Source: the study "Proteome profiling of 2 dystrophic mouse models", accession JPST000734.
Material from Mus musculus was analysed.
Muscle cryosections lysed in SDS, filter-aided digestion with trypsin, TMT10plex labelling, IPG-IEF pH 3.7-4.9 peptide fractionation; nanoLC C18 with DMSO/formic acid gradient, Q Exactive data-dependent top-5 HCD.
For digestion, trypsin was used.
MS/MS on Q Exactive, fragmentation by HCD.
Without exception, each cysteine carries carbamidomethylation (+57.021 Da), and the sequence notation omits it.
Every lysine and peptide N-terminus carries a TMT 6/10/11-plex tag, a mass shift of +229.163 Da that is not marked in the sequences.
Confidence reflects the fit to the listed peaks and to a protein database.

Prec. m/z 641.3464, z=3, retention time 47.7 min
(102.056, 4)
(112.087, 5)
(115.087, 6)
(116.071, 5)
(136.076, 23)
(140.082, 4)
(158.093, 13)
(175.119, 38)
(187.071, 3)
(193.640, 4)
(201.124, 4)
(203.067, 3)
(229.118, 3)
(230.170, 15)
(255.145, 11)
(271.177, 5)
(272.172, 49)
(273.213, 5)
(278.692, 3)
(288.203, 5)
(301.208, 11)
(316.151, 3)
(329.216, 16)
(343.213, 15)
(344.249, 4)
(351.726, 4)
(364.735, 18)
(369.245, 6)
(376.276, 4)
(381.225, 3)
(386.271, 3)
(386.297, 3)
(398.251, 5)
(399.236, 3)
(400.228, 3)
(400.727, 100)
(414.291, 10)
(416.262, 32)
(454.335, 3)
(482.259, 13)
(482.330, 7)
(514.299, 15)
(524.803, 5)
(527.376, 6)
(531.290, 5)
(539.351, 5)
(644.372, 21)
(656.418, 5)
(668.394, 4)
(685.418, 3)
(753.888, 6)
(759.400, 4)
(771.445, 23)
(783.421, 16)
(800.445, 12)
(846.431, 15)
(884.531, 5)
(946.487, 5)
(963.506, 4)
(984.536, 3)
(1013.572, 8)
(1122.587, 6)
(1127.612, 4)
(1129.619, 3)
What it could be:
- RIGEDYISDLDQLR [99%]
PTMs: only the fixed ones; Precursor mass error: +3.4 ppm; Matched intensity: 63%; Bond coverage: 12 of 13; Taxon: Mus musculus
Peak assignments: {"102.056": "imm(E)", "112.087": "imm(R-NH3)", "136.076": "imm(Y)", "158.093": "y1-NH3", "175.119": "y1", "187.071": "int GE", "193.640": "b1++", "201.124": "int IS", "203.067": "int SD", "229.118": "int DL", "230.170": "intact tag", "271.177": "y2-NH3", "278.692": "b3++", "288.203": "y2", "316.151": "int ISD", "343.213": "b4++", "386.271": "b1", "398.251": "y3-H2O", "399.236": "y3-NH3", "400.727": "b5++", "416.262": "y3", "482.259": "b6++", "482.330": "b2-NH3", "531.290": "y4", "539.351": "b3-NH3", "644.372": "y5", "668.394": "b4-NH3", "685.418": "b4", "753.888": "b11++", "759.400": "y6", "783.421": "b5-NH3", "800.445": "b5", "846.431": "y7", "946.487": "b6-NH3", "963.506": "b6", "1122.587": "y9"}